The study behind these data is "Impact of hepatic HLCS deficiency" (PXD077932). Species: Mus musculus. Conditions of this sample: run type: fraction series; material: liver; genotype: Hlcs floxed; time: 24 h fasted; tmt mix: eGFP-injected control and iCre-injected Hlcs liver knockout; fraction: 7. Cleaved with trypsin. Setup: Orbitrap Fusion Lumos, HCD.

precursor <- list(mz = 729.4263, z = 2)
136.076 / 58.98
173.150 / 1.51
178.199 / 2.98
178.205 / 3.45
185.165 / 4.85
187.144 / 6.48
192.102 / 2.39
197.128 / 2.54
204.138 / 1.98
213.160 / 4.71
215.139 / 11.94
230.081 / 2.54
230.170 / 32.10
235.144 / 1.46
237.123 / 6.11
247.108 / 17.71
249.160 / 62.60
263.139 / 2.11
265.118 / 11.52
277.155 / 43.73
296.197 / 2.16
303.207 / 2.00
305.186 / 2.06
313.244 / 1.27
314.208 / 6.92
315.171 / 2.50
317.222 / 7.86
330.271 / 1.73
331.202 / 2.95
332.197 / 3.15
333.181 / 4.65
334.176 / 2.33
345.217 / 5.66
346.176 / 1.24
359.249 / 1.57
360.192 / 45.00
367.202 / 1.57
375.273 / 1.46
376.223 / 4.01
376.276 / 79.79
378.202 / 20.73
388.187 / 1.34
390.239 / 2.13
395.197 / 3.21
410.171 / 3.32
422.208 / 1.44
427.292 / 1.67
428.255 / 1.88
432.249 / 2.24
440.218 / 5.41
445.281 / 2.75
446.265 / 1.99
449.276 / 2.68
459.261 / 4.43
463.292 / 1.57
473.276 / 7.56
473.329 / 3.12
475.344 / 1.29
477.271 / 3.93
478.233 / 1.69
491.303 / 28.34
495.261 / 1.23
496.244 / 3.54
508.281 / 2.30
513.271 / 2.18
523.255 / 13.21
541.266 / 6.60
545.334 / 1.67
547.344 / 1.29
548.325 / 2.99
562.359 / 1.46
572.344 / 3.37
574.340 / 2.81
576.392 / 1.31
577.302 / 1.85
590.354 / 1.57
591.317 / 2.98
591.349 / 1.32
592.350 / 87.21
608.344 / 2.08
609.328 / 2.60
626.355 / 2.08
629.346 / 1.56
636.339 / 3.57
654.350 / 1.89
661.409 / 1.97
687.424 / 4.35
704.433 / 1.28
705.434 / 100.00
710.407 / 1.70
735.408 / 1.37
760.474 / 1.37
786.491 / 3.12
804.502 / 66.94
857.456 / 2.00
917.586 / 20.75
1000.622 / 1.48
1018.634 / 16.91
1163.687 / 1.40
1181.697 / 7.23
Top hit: YLYTLVITDK(+229.16) - 0.99
Mods: a TMT 6/10/11-plex tag on K10; Error: +0.0 ppm; Cleavages seen: 8 of 9; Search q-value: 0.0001
Interpreted peaks:
  705.434 y(4)
  592.350 y(3)
  376.276 y(1)
  804.502 y(5)
  249.160 a(2)
  136.076 imm. Y
  360.192 int LYT-18
  277.155 b(2)
  230.170 intact tag
  491.303 y(2)
  917.586 y(6)
  378.202 int LYT
  247.108 int YT-18
  1018.634 y(7)
  523.255 b(4)-18
  215.139 int TL
  265.118 int YT
  1181.697 y(8)
  314.208 int TLV
  541.266 b(4)
  187.144 int TL-28
  237.123 int YT-28
  440.218 b(3)
  185.165 int LV-28
  213.160 int LV
  687.424 y(4)-18
  477.271 int YTLV
  636.339 b(5)-18
  786.491 y(5)-18
  574.340 y(3)-18
  197.128 int TL-18
  513.271 a(4)
  296.197 int TLV-18
  626.355 a(5)
  654.350 b(5)
  427.292 int TLVI
  359.249 y(1)-17
  1000.622 y(7)-18
  422.208 b(3)-18
  1163.687 y(8)-18
  735.408 b(6)-18
  591.349 y(8)(2+)